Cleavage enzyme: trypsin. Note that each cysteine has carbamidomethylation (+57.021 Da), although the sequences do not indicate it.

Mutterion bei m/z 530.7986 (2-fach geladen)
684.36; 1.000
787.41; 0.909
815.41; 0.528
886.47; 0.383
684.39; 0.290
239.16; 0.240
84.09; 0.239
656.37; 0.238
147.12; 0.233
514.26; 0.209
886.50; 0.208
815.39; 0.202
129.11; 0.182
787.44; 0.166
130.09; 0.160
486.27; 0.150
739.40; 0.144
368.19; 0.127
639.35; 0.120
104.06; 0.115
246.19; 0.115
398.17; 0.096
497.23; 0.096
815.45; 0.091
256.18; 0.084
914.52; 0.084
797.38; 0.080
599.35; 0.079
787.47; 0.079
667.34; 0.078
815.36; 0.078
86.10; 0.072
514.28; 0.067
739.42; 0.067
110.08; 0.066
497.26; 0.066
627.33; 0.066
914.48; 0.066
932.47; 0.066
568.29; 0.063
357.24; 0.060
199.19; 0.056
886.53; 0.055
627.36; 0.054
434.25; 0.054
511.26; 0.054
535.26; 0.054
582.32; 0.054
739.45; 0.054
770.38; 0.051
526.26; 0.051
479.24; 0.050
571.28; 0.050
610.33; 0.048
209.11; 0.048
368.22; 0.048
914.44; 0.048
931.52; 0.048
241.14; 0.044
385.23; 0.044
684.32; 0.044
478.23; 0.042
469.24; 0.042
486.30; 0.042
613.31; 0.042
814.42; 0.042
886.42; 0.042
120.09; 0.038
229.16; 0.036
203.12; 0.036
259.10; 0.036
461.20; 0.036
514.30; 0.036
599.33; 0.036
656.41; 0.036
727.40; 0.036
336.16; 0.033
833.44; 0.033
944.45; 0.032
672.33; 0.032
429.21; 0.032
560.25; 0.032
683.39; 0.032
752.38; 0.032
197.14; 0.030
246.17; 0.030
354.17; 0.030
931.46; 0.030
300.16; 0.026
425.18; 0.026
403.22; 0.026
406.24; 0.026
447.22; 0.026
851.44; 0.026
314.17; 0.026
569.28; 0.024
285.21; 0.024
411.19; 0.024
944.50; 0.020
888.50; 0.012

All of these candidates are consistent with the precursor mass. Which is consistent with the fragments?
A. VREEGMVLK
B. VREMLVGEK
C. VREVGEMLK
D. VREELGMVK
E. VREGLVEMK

D, i.e. VREELGMVK.

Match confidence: 95%
Peak labels: [(209.11, "y(4)-NH3 2+"), (256.18, "b(2)"), (368.19, "b(3)-NH3"), (403.22, "y(7) 2+"), (434.25, "y(4)"), (497.23, "b(4)-NH3"), (514.26, "b(4)"), (599.35, "a(5)"), (610.33, "b(5)-NH3"), (627.36, "b(5)"), (667.34, "b(6)-NH3"), (684.36, "b(6)"), (787.41, "y(7)-H2O"), (797.38, "b(7)-H2O"), (815.41, "b(7)"), (914.48, "b(8)"), (944.50, "y(8)-NH3")]